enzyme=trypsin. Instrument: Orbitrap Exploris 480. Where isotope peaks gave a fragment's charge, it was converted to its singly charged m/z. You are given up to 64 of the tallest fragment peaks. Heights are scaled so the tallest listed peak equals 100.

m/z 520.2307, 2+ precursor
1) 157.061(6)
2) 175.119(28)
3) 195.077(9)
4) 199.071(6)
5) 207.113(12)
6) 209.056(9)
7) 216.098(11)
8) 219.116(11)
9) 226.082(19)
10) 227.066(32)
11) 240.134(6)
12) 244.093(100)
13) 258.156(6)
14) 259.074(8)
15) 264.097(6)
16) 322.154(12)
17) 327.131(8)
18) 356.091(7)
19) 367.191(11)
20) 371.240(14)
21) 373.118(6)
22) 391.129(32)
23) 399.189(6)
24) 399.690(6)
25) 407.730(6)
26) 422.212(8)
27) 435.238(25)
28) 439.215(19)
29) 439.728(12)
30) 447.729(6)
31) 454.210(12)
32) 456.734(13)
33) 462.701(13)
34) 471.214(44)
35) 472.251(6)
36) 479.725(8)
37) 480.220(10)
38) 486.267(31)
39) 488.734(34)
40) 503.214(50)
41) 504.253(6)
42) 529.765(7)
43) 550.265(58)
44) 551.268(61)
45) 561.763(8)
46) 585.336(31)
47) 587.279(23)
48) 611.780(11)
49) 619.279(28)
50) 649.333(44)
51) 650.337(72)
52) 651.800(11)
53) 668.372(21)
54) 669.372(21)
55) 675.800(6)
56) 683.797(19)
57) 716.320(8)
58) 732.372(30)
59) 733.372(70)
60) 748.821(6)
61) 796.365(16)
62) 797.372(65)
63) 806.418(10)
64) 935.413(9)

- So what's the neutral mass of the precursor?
  It is 1038.447 Da, since (m/z − 1.00728) × 2 gives that value.

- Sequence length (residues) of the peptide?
  Residues: 8.

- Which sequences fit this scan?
  DQM[+15.9949]VDIM[+15.9949]R
Confidence: firm, 99%

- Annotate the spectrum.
  * 244.093 = b2
* 550.265 = y4
* 649.333 = y5
* 227.066 = b2-NH3
* 391.129 = b3
* 585.336 = y5-CH4SO
* 486.267 = y4-CH4SO
* 732.372 = y6-CH4SO
* 175.119 = y1
* 435.238 = y3
* 226.082 = b2-H2O
* 796.365 = y6
* 371.240 = y3-CH4SO
* 322.154 = y2
* 216.098 = a2
* 327.131 = b3-CH4SO
* 373.118 = b3-H2O
* 258.156 = y2-CH4SO